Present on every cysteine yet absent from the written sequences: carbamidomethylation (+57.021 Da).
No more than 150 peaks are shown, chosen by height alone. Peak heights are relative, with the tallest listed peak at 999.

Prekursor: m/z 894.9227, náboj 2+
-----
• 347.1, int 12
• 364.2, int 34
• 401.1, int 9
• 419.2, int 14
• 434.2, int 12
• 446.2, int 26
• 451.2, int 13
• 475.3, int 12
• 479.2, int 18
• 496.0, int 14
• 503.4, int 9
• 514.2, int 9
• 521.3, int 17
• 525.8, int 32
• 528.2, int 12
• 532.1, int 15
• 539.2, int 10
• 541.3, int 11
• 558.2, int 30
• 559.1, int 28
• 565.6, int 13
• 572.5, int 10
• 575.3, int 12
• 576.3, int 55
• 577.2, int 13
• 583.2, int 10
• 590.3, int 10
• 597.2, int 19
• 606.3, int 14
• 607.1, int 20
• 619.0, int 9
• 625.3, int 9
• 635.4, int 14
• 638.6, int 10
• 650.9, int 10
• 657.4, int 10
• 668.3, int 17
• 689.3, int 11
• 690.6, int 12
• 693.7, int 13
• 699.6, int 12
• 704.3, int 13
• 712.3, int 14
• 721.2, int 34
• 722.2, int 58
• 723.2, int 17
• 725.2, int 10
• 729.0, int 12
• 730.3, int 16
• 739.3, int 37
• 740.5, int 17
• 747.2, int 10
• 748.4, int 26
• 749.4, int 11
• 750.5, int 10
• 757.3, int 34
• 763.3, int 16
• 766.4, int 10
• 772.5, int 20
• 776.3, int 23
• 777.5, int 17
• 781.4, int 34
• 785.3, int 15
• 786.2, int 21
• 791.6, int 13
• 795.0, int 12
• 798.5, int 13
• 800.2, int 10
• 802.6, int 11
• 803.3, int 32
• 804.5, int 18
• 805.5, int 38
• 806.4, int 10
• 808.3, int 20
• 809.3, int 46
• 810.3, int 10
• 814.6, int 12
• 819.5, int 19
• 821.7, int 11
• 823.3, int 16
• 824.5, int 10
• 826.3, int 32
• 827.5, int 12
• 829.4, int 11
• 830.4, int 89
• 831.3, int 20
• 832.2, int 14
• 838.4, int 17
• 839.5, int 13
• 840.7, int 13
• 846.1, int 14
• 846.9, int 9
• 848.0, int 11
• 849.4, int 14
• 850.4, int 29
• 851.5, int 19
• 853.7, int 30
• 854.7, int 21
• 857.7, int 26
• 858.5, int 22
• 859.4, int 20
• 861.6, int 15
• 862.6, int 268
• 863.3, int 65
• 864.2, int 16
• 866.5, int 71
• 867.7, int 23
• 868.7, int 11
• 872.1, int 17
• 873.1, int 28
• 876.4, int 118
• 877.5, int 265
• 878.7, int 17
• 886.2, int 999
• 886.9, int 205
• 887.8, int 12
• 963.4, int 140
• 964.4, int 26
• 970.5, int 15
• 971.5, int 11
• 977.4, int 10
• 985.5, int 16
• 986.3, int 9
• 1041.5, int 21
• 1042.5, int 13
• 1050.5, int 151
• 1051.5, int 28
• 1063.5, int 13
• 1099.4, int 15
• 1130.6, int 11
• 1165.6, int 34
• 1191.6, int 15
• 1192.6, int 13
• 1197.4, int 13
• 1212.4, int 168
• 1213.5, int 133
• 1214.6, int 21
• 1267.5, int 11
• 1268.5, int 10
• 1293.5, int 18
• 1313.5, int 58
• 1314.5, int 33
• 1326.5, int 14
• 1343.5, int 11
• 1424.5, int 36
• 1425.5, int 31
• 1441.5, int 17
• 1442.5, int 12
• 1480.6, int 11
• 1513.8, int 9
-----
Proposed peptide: QFGYQDSPGPHEALSR (confidence 99%)
Elemental formula: C78H113N23O26; Bond coverage: 6 of 15; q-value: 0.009; Neutral mass: 1787.831 Da
Fragment ions: 446.2 -> y4, 525.8 -> y10++, 558.2 -> y5-NH3, 607.1 -> b5-NH3, 721.2 -> b6-H2O, 722.2 -> b6-NH3, 723.2 -> b6-NH3 isotope, 739.3 -> b6, 740.5 -> b6 isotope, 757.3 -> y14++, 826.3 -> b7, 827.5 -> b7 isotope, 866.5 -> y8, 886.2 -> prec-H2O++, 963.4 -> y9, 964.4 -> y9 isotope, 1050.5 -> y10, 1051.5 -> y10 isotope, 1165.6 -> y11

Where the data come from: Acquisition details: instrument Orbitrap Fusion ETD, fragmentation CID. Fragment masses are of low resolution, good to about 0.5 m/z. The sample consists of synthetic peptides.